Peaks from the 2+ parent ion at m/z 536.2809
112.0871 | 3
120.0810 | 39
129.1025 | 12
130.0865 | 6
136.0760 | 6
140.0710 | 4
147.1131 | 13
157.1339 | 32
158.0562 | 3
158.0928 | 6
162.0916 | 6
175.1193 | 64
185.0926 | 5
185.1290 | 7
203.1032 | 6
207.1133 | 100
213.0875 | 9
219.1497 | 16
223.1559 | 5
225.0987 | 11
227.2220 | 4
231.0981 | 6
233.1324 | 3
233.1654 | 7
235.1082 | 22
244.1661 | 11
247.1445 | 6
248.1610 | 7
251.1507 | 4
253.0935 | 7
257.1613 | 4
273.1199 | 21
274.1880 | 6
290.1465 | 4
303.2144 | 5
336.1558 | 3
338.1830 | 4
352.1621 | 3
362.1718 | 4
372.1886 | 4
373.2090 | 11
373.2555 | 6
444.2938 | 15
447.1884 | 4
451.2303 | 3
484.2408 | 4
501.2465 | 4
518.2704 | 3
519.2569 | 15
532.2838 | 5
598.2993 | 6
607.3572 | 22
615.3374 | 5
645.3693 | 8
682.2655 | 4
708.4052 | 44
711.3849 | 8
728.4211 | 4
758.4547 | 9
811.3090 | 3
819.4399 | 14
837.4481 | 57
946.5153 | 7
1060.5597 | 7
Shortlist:
- SFETYAVVR, 99%
Error: +7.1 ppm; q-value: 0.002
Marked peaks: y1 175.1193 | y2 274.1880 | y3 373.2555 | y4 444.2938 | y5 607.3572 | y6 708.4052 | y7 837.4481 | b2 235.1082 | y1-NH3 158.0928 | y2-NH3 257.1613 | y7-H2O 819.4399 | b4-H2O 447.1884 | a2 207.1133 | a3 336.1558 | int ET-CO 203.1032 | int ET-H2O 213.0875 | int ET 231.0981 | imm. R-NH3 112.0871 | imm. F 120.0810 | imm. Y 136.0760

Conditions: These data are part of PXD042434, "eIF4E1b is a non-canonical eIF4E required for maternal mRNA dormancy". The sample derives from Danio rerio. Proteins were cut into peptides with trypsin. Spectra were acquired by HCD fragmentation.